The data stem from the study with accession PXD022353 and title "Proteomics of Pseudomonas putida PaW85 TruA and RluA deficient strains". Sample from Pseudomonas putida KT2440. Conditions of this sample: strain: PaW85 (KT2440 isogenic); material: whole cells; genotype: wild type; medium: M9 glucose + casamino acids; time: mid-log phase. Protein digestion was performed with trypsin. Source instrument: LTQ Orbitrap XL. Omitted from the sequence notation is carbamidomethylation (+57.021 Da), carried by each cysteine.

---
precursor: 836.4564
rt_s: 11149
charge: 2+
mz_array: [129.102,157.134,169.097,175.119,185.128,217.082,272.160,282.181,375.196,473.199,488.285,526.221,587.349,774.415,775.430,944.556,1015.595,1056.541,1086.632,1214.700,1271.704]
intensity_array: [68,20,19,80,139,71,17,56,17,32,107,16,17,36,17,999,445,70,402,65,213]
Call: LASEGQAAPFLVLAER (confident, 99%)
Mods: none | Calculated mass: 1670.8992 Da | Intensity explained: 90% | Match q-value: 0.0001 | From protein: Bifunctional ligase/repressor BirA (birA, Q88QQ1) | Measured neutral mass: 1670.898 Da
Peak assignments:
157.134	a2
169.097	int AP
175.119	y1
185.128	b2
217.082	int SE
272.160	b3
375.196	y3
488.285	y4
587.349	y5
944.556	y8
1015.595	y9
1086.632	y10
1214.700	y11
1271.704	y12